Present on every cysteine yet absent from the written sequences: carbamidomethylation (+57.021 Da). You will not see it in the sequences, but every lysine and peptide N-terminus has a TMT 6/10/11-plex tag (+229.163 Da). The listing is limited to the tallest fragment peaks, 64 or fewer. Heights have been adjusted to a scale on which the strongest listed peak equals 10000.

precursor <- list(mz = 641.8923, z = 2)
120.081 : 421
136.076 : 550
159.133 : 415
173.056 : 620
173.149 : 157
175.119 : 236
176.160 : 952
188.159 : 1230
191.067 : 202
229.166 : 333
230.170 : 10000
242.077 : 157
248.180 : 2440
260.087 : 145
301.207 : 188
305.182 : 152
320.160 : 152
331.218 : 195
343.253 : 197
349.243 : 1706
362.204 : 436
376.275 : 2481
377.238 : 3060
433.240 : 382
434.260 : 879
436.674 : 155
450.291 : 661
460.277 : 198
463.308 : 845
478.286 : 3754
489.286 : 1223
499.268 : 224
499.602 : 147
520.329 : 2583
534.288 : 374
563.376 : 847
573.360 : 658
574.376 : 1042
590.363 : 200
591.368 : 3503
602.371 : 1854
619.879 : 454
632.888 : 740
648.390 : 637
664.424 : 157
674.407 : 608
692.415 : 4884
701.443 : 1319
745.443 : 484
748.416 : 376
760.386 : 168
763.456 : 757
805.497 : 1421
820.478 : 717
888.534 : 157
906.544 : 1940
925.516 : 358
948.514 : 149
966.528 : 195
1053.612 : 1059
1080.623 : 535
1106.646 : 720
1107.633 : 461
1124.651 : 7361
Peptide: FTITAGSK (high)
Elemental formula: C53[13C]8H101N11[15N]2O16; Precursor mass error: +0.2 ppm; Cleavages seen: 7 of 7; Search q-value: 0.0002; Protein's organism: Homo sapiens; Measured neutral mass: 1281.770 Da; Order not shown by the fragments: none
Peak identities:
m/z 120.081: immonium F
m/z 230.170: intact tag
m/z 349.243: a1+
m/z 376.275: y1+
m/z 377.238: b1+
m/z 450.291: a2+
m/z 460.277: b2-H2O+
m/z 463.308: y2+
m/z 478.286: b2+
m/z 520.329: y3+
m/z 563.376: a3+
m/z 573.360: b3-H2O+
m/z 591.368: b3+
m/z 632.888: parent-H2O++
m/z 664.424: a4+
m/z 674.407: b4-H2O+
m/z 692.415: b4+
m/z 745.443: b5-H2O+
m/z 763.456: b5+
m/z 805.497: y6+
m/z 820.478: b6+
m/z 888.534: y7-H2O+
m/z 906.544: y7+

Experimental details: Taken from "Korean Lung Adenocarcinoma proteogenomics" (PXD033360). Species of origin: Homo sapiens. The sample: material: lung tissue; clinical group: never-smoker lung adenocarcinoma without EGFR or ALK alteration; extract: tryptic peptides, high-pH reversed-phase fraction, global proteome; fraction: 24. Digestion was done with trypsin. Note that the data were acquired on Q Exactive with HCD fragmentation.